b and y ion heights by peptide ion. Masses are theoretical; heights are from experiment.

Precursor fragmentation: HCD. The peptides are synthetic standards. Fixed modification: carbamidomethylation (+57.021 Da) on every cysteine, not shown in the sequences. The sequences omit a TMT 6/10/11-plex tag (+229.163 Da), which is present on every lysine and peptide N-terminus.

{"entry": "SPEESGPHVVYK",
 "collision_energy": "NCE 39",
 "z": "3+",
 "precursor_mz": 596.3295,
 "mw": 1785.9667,
 "mz_array": [317.202,376.276,437.771,525.756,539.339,543.298,558.324,575.291,624.825,638.407,672.340,735.893,737.476,759.372,816.394,874.535,913.446],
 "intensity_array": [29.0,67.7,4.8,70.9,83.9,29.0,6.5,14.5,4.8,100.0,25.8,3.2,37.1,14.5,83.9,9.7,3.2],
 "annotation": ["b1","y1","y5++","b8++","y2","b3","y8++","b9++","b10++","y3","b4","y11++","y4","b5","b6","y5","b7"]}

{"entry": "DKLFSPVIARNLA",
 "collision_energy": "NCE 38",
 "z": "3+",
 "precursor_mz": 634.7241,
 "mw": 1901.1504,
 "mz_array": [203.139,345.197,351.731,408.273,427.266,473.283,481.807,525.323,544.320,573.850,623.384,657.404,679.926,702.455,715.445,756.473,779.488,815.539,853.525,940.557,1049.640,1087.626,1200.710],
 "intensity_array": [6.0,39.0,35.0,44.0,5.0,9.0,55.0,64.0,20.0,15.0,100.0,25.0,35.0,8.0,15.0,11.0,31.0,6.0,56.0,33.0,7.0,23.0,10.0],
 "annotation": ["y2","b1","b2++","b3++","y8++","y4","b4++","b5++","y5","b6++","b7++","y6","b8++","b2","b9++","y7","y12++","b3","y8","y9","b5","y10","y11"]}

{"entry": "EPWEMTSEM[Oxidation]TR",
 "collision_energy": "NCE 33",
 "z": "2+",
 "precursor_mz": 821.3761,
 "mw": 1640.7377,
 "mz_array": [175.119,276.167,359.213,423.202,456.266,639.277,740.324,771.387,871.365,902.428,1000.407,1003.476,1090.508,1186.487,1219.550,1283.539],
 "intensity_array": [13.0,5.0,100.0,3.0,4.0,2.0,2.0,16.0,4.0,6.0,3.0,5.0,3.0,1.0,43.0,11.0],
 "annotation": ["y1","y2","b1","y3","b2","y5","y6","b4","y7","b5","y8","b6","b7","y9","b8","y10"]}